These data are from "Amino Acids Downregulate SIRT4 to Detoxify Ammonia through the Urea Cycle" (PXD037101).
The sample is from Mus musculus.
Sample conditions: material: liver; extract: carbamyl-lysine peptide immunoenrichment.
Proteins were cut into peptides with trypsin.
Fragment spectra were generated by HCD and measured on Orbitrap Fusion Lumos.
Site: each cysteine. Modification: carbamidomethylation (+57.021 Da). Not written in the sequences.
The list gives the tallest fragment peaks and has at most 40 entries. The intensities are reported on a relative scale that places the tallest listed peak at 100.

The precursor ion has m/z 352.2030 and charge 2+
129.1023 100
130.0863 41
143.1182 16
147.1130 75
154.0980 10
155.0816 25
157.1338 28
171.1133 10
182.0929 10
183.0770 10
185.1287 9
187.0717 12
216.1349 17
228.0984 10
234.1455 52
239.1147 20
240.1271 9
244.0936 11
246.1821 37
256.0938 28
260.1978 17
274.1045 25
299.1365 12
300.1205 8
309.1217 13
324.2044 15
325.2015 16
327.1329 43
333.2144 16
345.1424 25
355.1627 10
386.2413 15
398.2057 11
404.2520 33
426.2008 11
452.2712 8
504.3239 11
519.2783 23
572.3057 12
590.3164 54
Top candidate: IADGTVK
Estimated confidence: 0.98
Modifications: none; Molecular formula: C30H54N8O11; Theoretical neutral mass: 702.3912 Da; Mass error: +0.3 ppm; Bond coverage: 5 of 6; Protein match: Estradiol 17 beta-dehydrogenase 5 (Akr1c6, P70694); Taxon: Mus musculus; Order not shown by the fragments: G4-T5
Assignments:
129.1023 → y1-H2O
130.0863 → y1-NH3
147.1130 → y1
157.1338 → a2
185.1287 → b2
244.0936 → int. ADG
246.1821 → y2
256.0938 → int. DGT-H2O
274.1045 → int. DGT
345.1424 → int. ADGT
386.2413 → y4-H2O
404.2520 → y4
519.2783 → y5
572.3057 → y6-H2O
590.3164 → y6